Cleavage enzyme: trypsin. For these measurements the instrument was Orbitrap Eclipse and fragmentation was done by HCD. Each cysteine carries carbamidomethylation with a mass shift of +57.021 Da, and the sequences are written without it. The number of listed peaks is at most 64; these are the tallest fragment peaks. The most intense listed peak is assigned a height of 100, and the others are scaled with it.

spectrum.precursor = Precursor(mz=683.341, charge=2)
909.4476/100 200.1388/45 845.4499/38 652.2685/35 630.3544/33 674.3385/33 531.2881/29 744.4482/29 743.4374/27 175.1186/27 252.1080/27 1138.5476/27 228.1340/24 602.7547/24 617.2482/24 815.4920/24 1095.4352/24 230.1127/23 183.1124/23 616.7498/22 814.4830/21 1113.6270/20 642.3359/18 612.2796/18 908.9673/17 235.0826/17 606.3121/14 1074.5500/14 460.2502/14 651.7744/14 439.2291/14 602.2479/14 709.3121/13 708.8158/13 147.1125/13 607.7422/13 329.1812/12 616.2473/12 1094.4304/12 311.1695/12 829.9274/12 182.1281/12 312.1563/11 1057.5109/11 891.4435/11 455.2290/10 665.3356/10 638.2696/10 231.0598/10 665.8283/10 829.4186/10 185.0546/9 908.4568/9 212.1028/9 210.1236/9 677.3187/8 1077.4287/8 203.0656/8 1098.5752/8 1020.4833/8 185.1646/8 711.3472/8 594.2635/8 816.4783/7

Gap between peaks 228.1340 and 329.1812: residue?
The gap amounts to 101.0472; the matching residue is threonine (T) at residue mass 101.0477.

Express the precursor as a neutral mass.
It is 1364.667 Da, since (m/z − 1.00728) × 2 gives that value.

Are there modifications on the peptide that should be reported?
Yes, the peptide is modified: oxidation on M9.

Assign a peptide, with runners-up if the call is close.
QVTQPTVGM(+15.99)NFK
ID confidence: 99%

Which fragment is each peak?
147.1125 → y1
200.1388 → a2
210.1236 → b2-H2O
228.1340 → b2
311.1695 → b3-H2O
312.1563 → b3-NH3
329.1812 → b3
439.2291 → b4-H2O
455.2290 → y8++
612.2796 → y5
674.3385 → p-H2O++
711.3472 → y6
845.4499 → y8-CH4SO
891.4435 → y8-H2O
909.4476 → y8
1020.4833 → y9-NH3
1074.5500 → y10-CH4SO
1138.5476 → y10

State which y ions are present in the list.
y1, y5, y6, y8 and y10.

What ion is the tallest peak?
The peak at m/z 909.4476 comes from y8, that is, the last 8 residues (PTVGMNFK), charge 1+.

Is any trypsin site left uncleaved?
None were missed.